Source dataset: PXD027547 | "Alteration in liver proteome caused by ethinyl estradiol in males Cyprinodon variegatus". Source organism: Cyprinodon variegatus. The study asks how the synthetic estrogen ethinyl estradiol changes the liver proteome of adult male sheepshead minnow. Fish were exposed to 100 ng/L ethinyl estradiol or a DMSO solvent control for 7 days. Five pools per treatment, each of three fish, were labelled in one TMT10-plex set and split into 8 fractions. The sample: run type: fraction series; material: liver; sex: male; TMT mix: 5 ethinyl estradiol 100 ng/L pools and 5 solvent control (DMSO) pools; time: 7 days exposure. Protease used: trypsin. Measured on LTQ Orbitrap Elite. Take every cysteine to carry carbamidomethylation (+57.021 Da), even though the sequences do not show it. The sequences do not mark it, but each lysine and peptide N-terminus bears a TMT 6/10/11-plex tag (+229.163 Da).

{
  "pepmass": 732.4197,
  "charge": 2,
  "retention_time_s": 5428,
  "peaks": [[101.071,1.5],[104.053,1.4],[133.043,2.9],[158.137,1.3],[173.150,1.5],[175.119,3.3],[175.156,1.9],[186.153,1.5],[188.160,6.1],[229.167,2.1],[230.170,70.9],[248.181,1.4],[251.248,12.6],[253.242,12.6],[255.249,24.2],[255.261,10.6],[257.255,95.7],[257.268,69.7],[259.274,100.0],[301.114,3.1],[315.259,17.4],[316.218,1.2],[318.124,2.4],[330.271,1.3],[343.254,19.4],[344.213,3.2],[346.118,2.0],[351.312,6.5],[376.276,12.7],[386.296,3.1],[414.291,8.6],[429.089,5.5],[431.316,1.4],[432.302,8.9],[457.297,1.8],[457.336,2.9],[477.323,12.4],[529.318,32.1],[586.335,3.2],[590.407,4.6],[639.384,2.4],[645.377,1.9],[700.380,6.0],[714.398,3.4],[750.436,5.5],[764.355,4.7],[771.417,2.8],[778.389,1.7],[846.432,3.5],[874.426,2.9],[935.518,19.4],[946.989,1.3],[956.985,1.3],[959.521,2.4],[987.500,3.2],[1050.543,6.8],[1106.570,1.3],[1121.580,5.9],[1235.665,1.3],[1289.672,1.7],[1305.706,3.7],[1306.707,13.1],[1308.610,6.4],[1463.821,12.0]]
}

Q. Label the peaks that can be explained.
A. 376.276 is y1 +K, 477.323 is y2 +T, 590.407 is y3 +L, 750.436 is y4 +C, 935.518 is y6 +GQ, 1050.543 is y7 +N(deam), 1121.580 is y8 +A, 343.254 is b1 +L, 414.291 is b2 +A, 529.318 is b3 +N(deam), 586.335 is b4 +G, 714.398 is b5 +Q, 874.426 is b6 +C, 315.259 is a1, 386.296 is a2, 846.432 is a6, 1463.821 is precursor, 301.114 is internal N(deam)GQ, 346.118 is internal GQC, 101.071 is Q immonium, 133.043 is C(cam) immonium, 230.170 is tag ion

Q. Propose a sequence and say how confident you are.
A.
1. LAN(deam)GQCLTK [high]

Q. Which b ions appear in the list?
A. b1, b2, b3, b4, b5 and b6.

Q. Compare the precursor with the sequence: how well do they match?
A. Theory gives m/z 732.4182; the error is then +2.0 ppm.

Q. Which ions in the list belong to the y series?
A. y1, y2, y3, y4, y6, y7 and y8.

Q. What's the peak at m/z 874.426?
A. Ion: b6. m/z: 874.426. Corresponds to the first 6 residues (LANGQC), charge 1+.